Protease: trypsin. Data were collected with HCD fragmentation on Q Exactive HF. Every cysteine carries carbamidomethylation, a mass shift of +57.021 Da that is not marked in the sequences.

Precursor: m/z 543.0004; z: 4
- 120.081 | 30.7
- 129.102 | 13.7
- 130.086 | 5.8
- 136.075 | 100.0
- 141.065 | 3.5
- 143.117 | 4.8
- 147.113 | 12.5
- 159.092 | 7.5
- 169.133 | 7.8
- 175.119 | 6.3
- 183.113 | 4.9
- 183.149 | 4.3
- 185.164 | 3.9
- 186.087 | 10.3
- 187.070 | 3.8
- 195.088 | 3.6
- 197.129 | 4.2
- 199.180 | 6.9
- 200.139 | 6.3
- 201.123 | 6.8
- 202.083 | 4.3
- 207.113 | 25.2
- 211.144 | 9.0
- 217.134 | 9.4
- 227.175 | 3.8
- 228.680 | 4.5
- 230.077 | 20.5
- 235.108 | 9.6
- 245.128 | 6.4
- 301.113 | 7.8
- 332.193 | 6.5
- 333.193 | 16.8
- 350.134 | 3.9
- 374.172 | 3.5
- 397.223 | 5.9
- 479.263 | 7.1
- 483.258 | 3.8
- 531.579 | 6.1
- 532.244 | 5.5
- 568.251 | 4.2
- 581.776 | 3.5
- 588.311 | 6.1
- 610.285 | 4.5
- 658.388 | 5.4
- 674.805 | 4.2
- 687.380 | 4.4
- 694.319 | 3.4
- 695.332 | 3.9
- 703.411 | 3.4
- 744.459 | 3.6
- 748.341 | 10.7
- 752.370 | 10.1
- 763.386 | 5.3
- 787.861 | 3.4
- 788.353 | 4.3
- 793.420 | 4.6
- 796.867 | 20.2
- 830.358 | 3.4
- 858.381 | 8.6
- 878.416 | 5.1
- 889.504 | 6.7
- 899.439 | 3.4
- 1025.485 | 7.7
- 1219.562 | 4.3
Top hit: YADNLPFEGHFDFHFGQK [confident, 99%]
Mods: none | Formula: C103H133N25O28 | Monoisotopic mass: 2167.9752 Da | Error: -1.2 ppm | Backbone bonds with an ion: 13 of 17 | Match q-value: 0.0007 | Stretches of unproven order: Y1-A2, N4-L5, F13-H14, G16-Q17
Explained peaks:
147.113 → y(1)
332.193 → y(3)
479.263 → y(4)
763.386 → y(6)
878.416 → y(7)
1025.485 → y(8)
581.776 → y(9)²⁺
1219.562 → y(10)
610.285 → y(10)²⁺
674.805 → y(11)²⁺
748.341 → y(12)²⁺
796.867 → y(13)²⁺
531.579 → y(13)³⁺
235.108 → b(2)
350.134 → b(3)
129.102 → y(1)-H2O
130.086 → y(1)-NH3
787.861 → y(13)-H2O²⁺
788.353 → y(13)-NH3²⁺
207.113 → a(2)
183.149 → int(LP-CO)
186.087 → int(GQ)
187.070 → int(AD)
195.088 → int(GH)
202.083 → int(DN-CO)
211.144 → int(LP)
217.134 → int(PF-CO)
230.077 → int(DN)
245.128 → int(PF)
301.113 → int(ADN)
374.172 → int(PFE)
568.251 → int(PFEGH)
120.081 → immonium F
136.075 → immonium Y